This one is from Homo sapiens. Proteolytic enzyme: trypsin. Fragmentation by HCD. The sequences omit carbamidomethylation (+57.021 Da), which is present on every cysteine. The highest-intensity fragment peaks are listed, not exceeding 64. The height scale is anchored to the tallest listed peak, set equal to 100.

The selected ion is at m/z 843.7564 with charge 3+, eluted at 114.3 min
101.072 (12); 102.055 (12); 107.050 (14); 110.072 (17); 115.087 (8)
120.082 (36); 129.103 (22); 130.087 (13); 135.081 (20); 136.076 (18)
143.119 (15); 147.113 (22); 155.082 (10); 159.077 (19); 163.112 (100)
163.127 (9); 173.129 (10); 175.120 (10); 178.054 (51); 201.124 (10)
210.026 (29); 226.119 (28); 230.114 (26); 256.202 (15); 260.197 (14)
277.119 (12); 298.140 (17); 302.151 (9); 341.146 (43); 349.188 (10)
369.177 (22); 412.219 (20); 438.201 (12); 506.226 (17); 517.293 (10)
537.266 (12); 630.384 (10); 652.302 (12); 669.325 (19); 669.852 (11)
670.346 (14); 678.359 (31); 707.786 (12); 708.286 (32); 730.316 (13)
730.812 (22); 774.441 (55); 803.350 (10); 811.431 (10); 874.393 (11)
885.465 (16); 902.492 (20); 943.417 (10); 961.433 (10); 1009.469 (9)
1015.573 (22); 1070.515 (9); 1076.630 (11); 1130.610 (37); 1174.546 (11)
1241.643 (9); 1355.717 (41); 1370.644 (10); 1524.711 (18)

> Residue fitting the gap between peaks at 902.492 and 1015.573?
Gap: 113.081 | Match: leucine or isoleucine (L/I) | Residue mass: 113.084

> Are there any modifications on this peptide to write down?
No, none to report.

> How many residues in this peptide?
24 amino acid residues.

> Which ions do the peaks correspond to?
147.113 [y1 +K], 260.197 [y2 +L], 517.293 [y4 +QE], 630.384 [y5 +L], 774.441 [y7 +GS], 902.492 [y8 +Q], 1015.573 [y9 +L], 1130.610 [y10 +D], 1355.717 [y12 +PQ], 678.359 [y12^2+], 159.077 [b2 +TG], 230.114 [b3 +A], 506.226 [b5 +FE], 803.350 [b8 +PAE], 874.393 [b9 +A], 961.433 [b10 +S], 1174.546 [b12 +VN], 129.103 [y1-H2O], 130.087 [y1-NH3], 885.465 [y8-NH3], 1241.643 [y11-NH3], 669.852 [y12-NH3^2+], 943.417 [b10-H2O], 298.140 [int(EPA)], 341.146 [int(PQD)], 369.177 [int(PAEA)], 101.072 [immonium Q], 102.055 [immonium E], 120.082 [immonium F]

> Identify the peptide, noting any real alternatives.
TGAFEPAEASVNPQDLQGSLQELK (99%)

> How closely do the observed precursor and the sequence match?
The m/z calculates to 843.7538, so the error is +3.1 ppm.

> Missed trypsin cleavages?
No.

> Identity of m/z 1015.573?
That peak, m/z 1015.573, is y9: the last 9 residues (LQGSLQELK), charge 1+.

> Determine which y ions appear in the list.
y1, y2, y4, y5, y7, y8, y9, y10 and y12.